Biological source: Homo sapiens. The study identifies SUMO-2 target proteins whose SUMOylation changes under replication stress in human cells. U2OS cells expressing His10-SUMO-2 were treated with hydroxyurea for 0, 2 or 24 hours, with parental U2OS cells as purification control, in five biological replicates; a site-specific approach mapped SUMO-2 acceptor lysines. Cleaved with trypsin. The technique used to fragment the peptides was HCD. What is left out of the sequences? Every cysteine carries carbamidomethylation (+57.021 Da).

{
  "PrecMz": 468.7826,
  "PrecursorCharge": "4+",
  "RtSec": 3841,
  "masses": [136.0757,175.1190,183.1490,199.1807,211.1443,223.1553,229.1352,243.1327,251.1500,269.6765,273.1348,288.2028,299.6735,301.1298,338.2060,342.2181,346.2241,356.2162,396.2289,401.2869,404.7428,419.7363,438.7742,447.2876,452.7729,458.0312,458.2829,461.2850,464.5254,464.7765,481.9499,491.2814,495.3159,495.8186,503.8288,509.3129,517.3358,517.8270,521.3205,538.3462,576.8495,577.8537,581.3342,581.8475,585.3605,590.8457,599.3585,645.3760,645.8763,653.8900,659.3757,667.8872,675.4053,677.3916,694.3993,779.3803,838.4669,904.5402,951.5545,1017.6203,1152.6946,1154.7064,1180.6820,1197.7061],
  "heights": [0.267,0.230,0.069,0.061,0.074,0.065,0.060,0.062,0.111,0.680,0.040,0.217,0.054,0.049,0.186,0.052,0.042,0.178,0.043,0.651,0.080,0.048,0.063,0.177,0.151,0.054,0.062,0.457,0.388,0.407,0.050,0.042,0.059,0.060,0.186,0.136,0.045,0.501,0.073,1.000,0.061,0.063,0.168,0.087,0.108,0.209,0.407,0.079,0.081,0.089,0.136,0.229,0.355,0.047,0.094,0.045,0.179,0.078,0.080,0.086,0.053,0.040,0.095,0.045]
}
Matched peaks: 175.1190: y1 +R, 288.2028: y2 +L, 401.2869: y3 +L, 538.3462: y4 +H, 269.6765: y4 2+, 675.4053: y5 +H, 338.2060: y5 2+, 838.4669: y6 +Y, 419.7363: y6 2+, 951.5545: y7 +I, 356.2162: b2 +[Carbamyl]-RR, 243.1327: b3 2+ +E, 299.6735: b4 2+ +L, 404.7428: b6 2+ +LP, 461.2850: b7 2+ +L, 517.8270: b8 2+ +I, 1197.7061: b9 +Y, 599.3585: b9 2+, 667.8872: b10 2+ +H, 491.2814: b11 3+ +H, 521.3205: y4-NH3, 694.3993: b5-NH3, 396.2289: b6-NH3 2+, 904.5402: b7-NH3, 452.7729: b7-NH3 2+, 1017.6203: b8-NH3, 509.3129: b8-NH3 2+, 1180.6820: b9-NH3, 590.8457: b9-NH3 2+, 659.3757: b10-NH3 2+, 464.5254: precursor-NH3 4+, 183.1490: int(LP-CO), 211.1443: int(LP), 223.1553: int(HL-CO), 251.1500: int(HL), 273.1348: int(YH-CO), 301.1298: int(YH), 136.0757: Y immonium, 464.7765: precursor-NH3 4+ M+1
First choice: [Carbamyl]-RRELLPLIYHHLLR
Est. probability: 0.99
PTMs: carbamylation on the N-terminus; Calculated mass: 1871.1006 Da; Protein's organism: Homo sapiens; Neutral mass: 1871.101 Da; Order not shown by the fragments: R1-R2, L5-P6